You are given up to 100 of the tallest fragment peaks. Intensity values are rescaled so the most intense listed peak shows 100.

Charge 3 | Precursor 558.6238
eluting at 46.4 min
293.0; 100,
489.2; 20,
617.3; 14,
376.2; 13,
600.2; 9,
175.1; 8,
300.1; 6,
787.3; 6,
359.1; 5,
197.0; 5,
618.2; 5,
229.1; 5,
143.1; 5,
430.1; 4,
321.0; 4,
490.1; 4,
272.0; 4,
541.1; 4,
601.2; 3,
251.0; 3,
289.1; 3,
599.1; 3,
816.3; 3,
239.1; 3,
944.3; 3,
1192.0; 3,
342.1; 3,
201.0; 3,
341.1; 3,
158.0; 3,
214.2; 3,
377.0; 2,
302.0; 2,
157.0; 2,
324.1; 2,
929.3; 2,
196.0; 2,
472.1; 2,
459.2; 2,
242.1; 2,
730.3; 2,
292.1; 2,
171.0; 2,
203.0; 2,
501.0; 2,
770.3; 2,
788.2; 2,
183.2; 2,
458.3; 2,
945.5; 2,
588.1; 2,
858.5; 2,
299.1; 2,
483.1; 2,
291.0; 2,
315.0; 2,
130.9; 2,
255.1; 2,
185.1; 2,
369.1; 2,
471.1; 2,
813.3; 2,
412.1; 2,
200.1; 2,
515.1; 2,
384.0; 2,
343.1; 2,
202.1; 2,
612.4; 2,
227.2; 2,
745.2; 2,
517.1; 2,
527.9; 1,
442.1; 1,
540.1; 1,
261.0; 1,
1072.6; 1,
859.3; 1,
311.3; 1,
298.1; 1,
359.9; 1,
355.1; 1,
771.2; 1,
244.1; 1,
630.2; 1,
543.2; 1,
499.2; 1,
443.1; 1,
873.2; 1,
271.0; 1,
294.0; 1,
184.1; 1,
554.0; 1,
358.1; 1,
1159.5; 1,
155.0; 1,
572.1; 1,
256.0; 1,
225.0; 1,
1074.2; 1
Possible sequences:
- IN[Deamidated]SAKDDAAGLQISNR (confident)
Formula: C68H116N22O27
Monoisotopic mass: 1672.8380 Da
Precursor mass error: +6.9 ppm
Share of listed intensity explained: 32%
Bonds covered: 10 of 15
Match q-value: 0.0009
Order not fixed by the main ion series: I1-N2, S3-D7
Identified fragments:
175.1,y1
289.1,y2
376.2,y3
489.2,y4
617.3,y5
730.3,y6
787.3,y7
929.3,y9
229.1,b2
816.3,b8
944.3,b10
157.0,y1-H2O
158.0,y1-NH3
272.0,y2-NH3
600.2,y5-NH3
201.0,a2
377.0,y3 isotope
490.1,y4 isotope
601.2,y5-NH3 isotope
618.2,y5 isotope
788.2,y7 isotope
945.5,b10 isotope

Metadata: Organisms in this study: Vibrio cholerae O1 biovar El Tor str. N16961 and Vibrio phage ICP1_2006_E. The proteins had been digested by trypsin. Spectra from Orbitrap Fusion Lumos, fragmentation method HCD. Low-resolution MS/MS; allow 0.5 m/z on fragment masses.